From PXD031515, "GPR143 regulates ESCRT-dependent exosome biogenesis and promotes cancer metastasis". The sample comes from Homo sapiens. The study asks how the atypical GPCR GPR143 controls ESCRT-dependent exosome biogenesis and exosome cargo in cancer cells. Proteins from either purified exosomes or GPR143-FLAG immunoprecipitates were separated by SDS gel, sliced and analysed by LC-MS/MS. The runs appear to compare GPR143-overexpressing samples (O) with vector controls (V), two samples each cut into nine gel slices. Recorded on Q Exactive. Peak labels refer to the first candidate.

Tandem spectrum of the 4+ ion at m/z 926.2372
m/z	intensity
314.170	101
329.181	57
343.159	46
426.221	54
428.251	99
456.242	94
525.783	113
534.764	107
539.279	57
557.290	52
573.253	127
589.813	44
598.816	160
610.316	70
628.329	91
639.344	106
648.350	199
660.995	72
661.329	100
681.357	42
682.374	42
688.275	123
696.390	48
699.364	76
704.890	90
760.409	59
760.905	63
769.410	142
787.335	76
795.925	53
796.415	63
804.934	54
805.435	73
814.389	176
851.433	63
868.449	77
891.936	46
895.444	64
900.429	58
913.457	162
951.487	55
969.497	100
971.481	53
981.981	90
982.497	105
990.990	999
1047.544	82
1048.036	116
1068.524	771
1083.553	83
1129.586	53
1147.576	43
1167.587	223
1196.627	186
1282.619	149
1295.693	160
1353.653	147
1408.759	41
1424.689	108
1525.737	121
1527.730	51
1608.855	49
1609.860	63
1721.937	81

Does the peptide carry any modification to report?
Yes. To report: carbamidomethylation on C33.

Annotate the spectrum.
y4: 573.253
y5: 688.275
y7: 900.429
y8: 971.481
y9: 1068.524
y9²⁺: 534.764
y10: 1167.587
y11: 1282.619
y12: 1353.653
y13: 1424.689
y14: 1525.737
y17²⁺: 891.936
y19²⁺: 990.990
y19³⁺: 660.995
y20²⁺: 1047.544
y22²⁺: 1147.576
b8: 868.449
b9: 969.497
b11: 1196.627
b11²⁺: 598.816
b12: 1295.693
b12²⁺: 648.350
b13: 1408.759
b13²⁺: 704.890
b15: 1608.855
b15²⁺: 804.934
b16: 1721.937
y19-H2O²⁺: 981.981
b8-NH3: 851.433
b8-NH3²⁺: 426.221
b9-H2O: 951.487
b10-H2O²⁺: 525.783
b11-H2O²⁺: 589.813
b12-H2O²⁺: 639.344
b14-H2O²⁺: 760.409
b14-NH3²⁺: 760.905
b15-H2O²⁺: 795.925
b15-NH3²⁺: 796.415
int(LEA): 314.170
int(TVQ): 329.181
int(PTSG): 343.159
int(VTVQ): 428.251
int(PTSGL): 456.242
int(PTSGLT): 557.290
y19³⁺ isotope: 661.329
b15²⁺ isotope: 805.435
y19-H2O²⁺ isotope: 982.497
y20²⁺ isotope: 1048.036
b15 isotope: 1609.860

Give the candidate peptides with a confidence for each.
KFFTSGTVTVQVLEAIPTSGLTAADVPALVDTC(cam)HR - very high, 99%

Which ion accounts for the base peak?
At m/z 990.990 the ion is y19²⁺, which denotes the last 19 residues (PTSGLTAADVPALVDTCHR), charge 2+.

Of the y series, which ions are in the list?
y4, y5, y7, y8, y9, y10, y11, y12, y13, y14, y17, y19, y20 and y22.